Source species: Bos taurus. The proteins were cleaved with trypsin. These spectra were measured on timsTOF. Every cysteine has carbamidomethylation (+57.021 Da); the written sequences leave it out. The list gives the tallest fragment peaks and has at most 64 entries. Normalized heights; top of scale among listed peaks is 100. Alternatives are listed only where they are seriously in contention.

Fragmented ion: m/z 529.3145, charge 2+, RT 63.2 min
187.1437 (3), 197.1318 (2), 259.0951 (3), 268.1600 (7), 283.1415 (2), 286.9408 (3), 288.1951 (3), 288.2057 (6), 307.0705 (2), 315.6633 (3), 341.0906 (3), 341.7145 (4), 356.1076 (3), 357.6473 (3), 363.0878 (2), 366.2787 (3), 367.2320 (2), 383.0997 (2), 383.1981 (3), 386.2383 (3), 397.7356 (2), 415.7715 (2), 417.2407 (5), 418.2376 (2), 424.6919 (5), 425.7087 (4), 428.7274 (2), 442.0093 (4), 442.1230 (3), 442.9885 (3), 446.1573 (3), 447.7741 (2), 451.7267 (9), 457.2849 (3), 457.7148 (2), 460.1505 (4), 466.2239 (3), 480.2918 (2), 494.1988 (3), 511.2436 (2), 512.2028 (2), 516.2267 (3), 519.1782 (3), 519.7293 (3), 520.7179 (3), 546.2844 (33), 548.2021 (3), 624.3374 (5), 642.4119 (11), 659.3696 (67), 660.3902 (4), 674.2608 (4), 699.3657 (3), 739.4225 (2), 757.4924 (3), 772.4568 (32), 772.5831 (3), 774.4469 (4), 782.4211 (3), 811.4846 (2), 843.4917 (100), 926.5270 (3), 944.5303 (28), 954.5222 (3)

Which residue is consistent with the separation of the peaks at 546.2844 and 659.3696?
Observed 113.0852, residue mass 113.0841, matched to leucine or isoleucine (L/I).

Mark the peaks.
m/z 288.2057: y2 +LR
m/z 417.2407: y3 +E
m/z 546.2844: y4 +E
m/z 659.3696: y5 +L
m/z 772.4568: y6 +I
m/z 843.4917: y7 +A
m/z 944.5303: y8 +T
m/z 926.5270: y8-18
m/z 197.1318: b2-18
m/z 187.1437: a2

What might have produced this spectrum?
LTAILEELR 99%

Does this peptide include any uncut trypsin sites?
Zero missed sites.

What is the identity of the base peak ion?
The identity of the m/z 843.4917 peak is y7: the last 7 residues (AILEELR), charge 1+.

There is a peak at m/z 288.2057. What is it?
The peak at m/z 288.2057 is y2: the last 2 residues (LR), charge 1+.